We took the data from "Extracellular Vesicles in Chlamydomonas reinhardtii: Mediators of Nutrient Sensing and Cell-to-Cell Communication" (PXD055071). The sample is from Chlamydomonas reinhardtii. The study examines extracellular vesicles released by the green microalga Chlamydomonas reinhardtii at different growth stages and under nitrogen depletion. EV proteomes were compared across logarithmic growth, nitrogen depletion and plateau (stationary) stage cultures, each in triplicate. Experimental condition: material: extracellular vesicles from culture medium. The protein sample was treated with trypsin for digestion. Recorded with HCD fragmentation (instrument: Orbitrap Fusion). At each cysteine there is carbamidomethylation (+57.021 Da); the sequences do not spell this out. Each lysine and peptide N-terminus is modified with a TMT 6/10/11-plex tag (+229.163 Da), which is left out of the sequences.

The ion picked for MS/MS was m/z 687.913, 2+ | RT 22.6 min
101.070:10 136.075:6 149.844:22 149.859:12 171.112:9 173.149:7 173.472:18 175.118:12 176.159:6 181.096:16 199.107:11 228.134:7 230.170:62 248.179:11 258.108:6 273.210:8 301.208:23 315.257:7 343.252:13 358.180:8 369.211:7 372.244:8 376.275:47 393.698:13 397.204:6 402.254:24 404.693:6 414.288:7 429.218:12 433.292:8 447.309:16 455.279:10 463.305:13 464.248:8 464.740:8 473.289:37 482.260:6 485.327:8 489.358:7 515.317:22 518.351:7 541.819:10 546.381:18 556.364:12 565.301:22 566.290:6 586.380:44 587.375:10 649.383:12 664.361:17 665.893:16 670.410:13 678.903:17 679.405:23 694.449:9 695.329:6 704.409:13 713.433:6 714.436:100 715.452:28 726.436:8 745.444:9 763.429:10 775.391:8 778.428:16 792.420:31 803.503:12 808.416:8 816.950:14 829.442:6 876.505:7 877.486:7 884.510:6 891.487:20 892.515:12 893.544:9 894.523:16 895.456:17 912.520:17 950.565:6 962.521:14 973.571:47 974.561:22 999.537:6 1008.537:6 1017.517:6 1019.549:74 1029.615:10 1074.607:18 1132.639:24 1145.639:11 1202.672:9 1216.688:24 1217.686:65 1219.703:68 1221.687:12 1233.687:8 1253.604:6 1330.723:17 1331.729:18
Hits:
1. ATPLNWSK | 0.99
Modifications: only the fixed ones; Formula: C58[13C]8H105N13[15N]2O16; Monoisotopic mass: 1373.8073 Da; Share of listed intensity explained: 21%; Backbone bonds with an ion: 7 of 7; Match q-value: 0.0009
Fragment matches:
  230.170 cleaved tag
  273.210 a1
  301.208 b1
  376.275 y1
  402.254 b2
  463.305 y2
  649.383 y3
  678.903 precursor-H2O++
  679.405 precursor-NH3++
  726.436 b5
  763.429 y4
  876.505 y5
  912.520 b6
  973.571 y6
  999.537 b7
  1074.607 y7